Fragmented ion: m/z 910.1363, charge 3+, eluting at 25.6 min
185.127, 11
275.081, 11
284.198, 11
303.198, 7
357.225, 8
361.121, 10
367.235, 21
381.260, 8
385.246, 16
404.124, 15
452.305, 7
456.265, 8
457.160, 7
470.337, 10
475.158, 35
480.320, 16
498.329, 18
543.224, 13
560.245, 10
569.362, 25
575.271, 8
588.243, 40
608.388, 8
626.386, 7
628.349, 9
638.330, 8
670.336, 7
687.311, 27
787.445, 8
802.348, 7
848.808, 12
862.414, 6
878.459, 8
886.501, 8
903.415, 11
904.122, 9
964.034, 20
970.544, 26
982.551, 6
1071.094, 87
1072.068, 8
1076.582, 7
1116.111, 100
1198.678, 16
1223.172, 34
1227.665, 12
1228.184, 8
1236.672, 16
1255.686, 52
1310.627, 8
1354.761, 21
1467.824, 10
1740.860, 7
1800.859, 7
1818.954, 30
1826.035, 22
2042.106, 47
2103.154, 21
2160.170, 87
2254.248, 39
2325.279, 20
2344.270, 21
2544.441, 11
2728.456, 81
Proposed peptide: GGC(cam)EAIVDTGTSLLVGPVEEVKELQK, 90%
Formula: C117H198N30O42S
Calculated mass: 2727.4001 Da
Share of listed intensity explained: 42%
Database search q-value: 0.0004
Order taken from the database: G1-C3, G10-L13, P17-K26
Peaks accounted for: {"b3": 275.081, "internal AIV": 284.198, "internal LVGP": 367.235, "b4": 404.124, "b5": 475.158, "a6": 560.245, "b6": 588.243, "y11++": 628.349, "b7": 687.311, "b8": 802.348, "precursor-H2O+++": 904.122, "y18++": 964.034, "y20++": 1071.094, "y10": 1198.678, "y23++": 1227.665, "y11": 1255.686, "y12": 1354.761, "y13": 1467.824, "y17": 1826.035, "y19": 2042.106, "y21": 2254.248, "y22": 2325.279}

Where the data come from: Protease for the digest: trypsin. The peptides were measured on TripleTOF 5600.